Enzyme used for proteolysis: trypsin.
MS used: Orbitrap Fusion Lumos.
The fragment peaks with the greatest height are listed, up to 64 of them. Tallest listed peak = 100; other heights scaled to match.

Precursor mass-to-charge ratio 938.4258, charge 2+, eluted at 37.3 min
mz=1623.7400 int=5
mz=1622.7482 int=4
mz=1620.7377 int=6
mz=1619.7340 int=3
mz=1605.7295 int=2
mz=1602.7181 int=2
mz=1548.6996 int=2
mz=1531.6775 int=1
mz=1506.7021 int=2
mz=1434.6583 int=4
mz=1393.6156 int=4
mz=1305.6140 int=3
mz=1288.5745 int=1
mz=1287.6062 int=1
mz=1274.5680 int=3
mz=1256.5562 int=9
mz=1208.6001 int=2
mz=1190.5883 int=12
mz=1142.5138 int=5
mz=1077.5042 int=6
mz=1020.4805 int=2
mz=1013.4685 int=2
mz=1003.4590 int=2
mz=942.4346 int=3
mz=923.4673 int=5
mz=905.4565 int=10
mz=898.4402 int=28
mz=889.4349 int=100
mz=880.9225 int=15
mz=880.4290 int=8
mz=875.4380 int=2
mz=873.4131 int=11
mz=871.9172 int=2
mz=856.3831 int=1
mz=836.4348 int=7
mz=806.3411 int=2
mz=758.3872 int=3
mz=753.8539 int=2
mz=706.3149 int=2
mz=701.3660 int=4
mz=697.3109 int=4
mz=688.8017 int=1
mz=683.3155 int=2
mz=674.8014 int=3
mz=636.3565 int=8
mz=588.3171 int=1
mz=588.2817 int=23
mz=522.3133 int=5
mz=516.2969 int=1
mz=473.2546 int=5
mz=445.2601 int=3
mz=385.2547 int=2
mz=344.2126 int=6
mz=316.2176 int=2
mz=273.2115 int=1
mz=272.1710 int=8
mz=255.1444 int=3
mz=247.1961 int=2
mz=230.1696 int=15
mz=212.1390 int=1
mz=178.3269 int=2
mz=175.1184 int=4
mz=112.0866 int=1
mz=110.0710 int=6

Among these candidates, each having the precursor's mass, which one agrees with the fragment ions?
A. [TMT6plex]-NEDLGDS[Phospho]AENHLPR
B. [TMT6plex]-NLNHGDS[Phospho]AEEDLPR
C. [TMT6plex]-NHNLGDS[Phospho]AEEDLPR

Option A, [TMT6plex]-NEDLGDS[Phospho]AENHLPR. Matches (b and y ions) = 13 for A, 4 for B and 4 for C.

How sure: 0.99
Labelled peaks:
175.1184,y1+
272.1710,y2+
385.2547,y3+
522.3133,y4+
636.3565,y5+
836.4348,y7+
1288.5745,y11+
344.2126,b1+
473.2546,b2+
588.2817,b3+
701.3660,b4+
758.3872,b5+
873.4131,b6+
255.1444,y2-NH3+
905.4565,y8-H3PO4+
1020.4805,y9-H3PO4+
1077.5042,y10-H3PO4+
1190.5883,y11-H3PO4+
1305.6140,y12-H3PO4+
1434.6583,y13-H3PO4+
856.3831,b6-NH3+
942.4346,b7-H3PO4+
1013.4685,b8-H3PO4+
1142.5138,b9-H3PO4+
1256.5562,b10-H3PO4+
1393.6156,b11-H3PO4+
697.3109,b11-H3PO4++
1506.7021,b12-H3PO4+
753.8539,b12-H3PO4++
316.2176,a1+
445.2601,a2+
889.4349,parent-H3PO4++
110.0710,Imm-H
112.0866,Imm-R-NH3
230.1696,tag ion